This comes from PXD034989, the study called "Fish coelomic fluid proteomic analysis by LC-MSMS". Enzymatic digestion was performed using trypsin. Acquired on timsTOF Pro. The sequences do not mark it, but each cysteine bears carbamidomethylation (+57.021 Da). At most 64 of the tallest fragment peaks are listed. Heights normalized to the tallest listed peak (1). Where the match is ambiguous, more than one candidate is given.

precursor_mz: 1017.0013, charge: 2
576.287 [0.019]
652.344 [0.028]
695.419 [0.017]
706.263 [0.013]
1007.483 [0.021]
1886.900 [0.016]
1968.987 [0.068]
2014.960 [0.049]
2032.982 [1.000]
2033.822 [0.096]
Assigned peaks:
695.419 → y6
576.287 → b5
1007.483 → b9
1886.900 → b17
2032.982 → p
ID: LSTHHNLGM[+15.9949]ESDHLNALK
Confidence: toss-up
Neutral mass: 2031.988 Da